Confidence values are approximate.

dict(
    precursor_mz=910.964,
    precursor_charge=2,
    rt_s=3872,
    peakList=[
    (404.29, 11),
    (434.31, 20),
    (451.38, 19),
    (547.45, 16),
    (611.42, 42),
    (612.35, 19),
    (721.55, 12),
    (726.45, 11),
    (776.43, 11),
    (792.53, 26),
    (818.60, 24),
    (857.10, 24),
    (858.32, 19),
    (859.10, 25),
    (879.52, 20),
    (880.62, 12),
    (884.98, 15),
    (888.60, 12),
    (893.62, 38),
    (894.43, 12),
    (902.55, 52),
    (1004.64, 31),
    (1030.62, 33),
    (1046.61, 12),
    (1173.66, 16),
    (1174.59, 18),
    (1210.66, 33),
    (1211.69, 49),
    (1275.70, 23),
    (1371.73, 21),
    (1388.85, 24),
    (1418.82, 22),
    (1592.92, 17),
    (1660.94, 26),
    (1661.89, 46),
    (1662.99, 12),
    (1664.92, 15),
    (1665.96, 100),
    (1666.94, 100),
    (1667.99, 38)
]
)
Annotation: b1 = 434.31, y1 = 451.38, b2 = 547.45, y2 = 611.42, y2 13C = 612.35, y3 = 726.45, b5 = 776.43, y8 = 1173.66, b9 = 1210.66
Best match: (tmtpro)-ELTGAGMMDC(cam)K(tmtpro), probability 99%
Chemical formula: C63[13C]14H131N15[15N]4O24S3
Theoretical neutral mass: 1819.9128 Da
Share of listed intensity explained: 18%
Backbone bonds with an ion: 7 of 10
Source protein: Elongation factor Ts (tsf, A0A5P2AMX8)
Organism: Streptomyces venezuelae
Measured neutral mass: 1819.913 Da

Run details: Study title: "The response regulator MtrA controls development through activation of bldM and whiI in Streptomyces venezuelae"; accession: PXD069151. The specimen is from Streptomyces venezuelae. Conditions of this sample: strain: NRRL B-65442; material: mycelium from agar colonies; time: 5 days; mixed channels: wild type and mtrA deletion, each on MYM agar and R2YE agar; genome: NZ_CP018074.1. The proteins underwent trypsin digestion. Fragment spectra were generated by CID and measured on Orbitrap Eclipse. MS2 resolution: low (0.5 m/z tolerance).